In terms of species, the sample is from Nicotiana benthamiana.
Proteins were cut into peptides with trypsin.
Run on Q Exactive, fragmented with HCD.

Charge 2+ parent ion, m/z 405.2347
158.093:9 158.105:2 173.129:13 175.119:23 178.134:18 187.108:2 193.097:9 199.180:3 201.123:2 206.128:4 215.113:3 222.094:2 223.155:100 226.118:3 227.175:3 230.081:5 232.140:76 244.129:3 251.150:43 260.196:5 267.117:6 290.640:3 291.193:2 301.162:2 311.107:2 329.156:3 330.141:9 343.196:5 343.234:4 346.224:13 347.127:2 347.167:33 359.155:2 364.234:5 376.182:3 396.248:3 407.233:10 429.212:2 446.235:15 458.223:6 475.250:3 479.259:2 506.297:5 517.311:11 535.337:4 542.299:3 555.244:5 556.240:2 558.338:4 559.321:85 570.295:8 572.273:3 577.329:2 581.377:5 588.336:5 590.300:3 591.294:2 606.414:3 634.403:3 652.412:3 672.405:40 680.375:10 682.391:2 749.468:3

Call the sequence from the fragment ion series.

Precursor: m/z 405.2347; charge: 2+; neutral mass: 808.455 Da.

The y ladder begins at 19.018 (water plus a proton) and is read from the C-terminus:
y1 175.119: +156.101 = R
y2 232.140: +57.021 = G
y3 347.167: +115.027 = a gap consistent with D
y4 446.235: +99.068 = V
y5 559.321: +113.086 = L/I
y6 672.405: +113.084 = L/I
Last y -> MH+ (whole peptide): 137.06 = H

b ladder, starting at 1.007 for a proton, read from the N-terminus:
b2 251.150: +250.143 = possibly H + L/I (order not shown)
b3 364.234: +113.084 = L/I

These singly charged ions give only part of the sequence: HLLV<gap 115.027>GR. Mass does not tell L from I, so L stands for either.

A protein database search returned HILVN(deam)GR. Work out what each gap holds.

115.027 Da is N(deam), whose residues add up to 115.027.
The whole peptide comes to 808.456 Da, against 808.455 measured.

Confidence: 99%
Annotation:
| m/z | ion |
|---|---|
| 158.093 | y1-NH3 |
| 175.119 | y1 |
| 199.180 | int. IL-CO |
| 215.113 | y2-NH3 |
| 223.155 | a2 |
| 227.175 | int. IL |
| 232.140 | y2 |
| 251.150 | b2 |
| 329.156 | y3-H2O |
| 330.141 | y3-NH3 |
| 346.224 | b3-H2O |
| 347.167 | y3 |
| 364.234 | b3 |
| 429.212 | y4-NH3 |
| 446.235 | y4 |
| 542.299 | y5-NH3 |
| 559.321 | y5 |
| 672.405 | y6 |